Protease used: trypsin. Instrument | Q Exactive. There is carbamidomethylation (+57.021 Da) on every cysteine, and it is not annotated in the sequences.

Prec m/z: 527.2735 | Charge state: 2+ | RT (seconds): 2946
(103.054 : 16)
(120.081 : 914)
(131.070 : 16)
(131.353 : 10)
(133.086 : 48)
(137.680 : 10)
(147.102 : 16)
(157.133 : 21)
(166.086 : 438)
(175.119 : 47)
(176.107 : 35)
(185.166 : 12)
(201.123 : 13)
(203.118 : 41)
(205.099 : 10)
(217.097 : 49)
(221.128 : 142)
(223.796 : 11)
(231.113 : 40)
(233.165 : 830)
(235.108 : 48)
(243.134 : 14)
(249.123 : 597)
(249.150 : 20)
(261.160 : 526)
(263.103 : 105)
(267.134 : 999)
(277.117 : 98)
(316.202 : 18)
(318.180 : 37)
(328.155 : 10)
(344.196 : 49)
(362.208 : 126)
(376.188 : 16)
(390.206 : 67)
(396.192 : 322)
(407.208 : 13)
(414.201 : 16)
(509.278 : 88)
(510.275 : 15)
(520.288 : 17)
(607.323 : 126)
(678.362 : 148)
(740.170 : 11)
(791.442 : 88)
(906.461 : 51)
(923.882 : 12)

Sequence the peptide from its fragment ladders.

Converting the precursor at m/z 527.2735 (2+) to neutral mass gives 1052.532 Da.

Series: y; read from: C-terminus; start: water plus a proton (19.018):
y1 175.119: +156.101 = R
y3 407.208: +232.089 = possibly M + T (order not shown)
y4 520.288: +113.080 = L/I
y5 607.323: +87.035 = S
y6 678.362: +71.039 = A
y7 791.442: +113.080 = L/I
y8 906.461: +115.019 = D
Step from the final y ion to the whole peptide (MH+): 147.08 = F

b ions read from the N-terminal end; the starting point is a proton (1.007):
b2 263.103: +262.096 = possibly D + F, or M + M (order not shown)
b3 376.188: +113.085 = L/I

Sequence with mass gaps: FDLASL[232.089 Da]R. L stands for leucine or isoleucine, which have the same mass.

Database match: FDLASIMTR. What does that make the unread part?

232.089: MT, 232.088 by calculation
The whole peptide comes to 1052.532 Da, against 1052.532 measured.

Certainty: 0.99
Explained peaks: [(120.081, "imm. F"), (175.119, "y1"), (235.108, "a2"), (263.103, "b2"), (376.188, "b3"), (407.208, "y3"), (520.288, "y4"), (607.323, "y5"), (678.362, "y6"), (791.442, "y7"), (906.461, "y8")]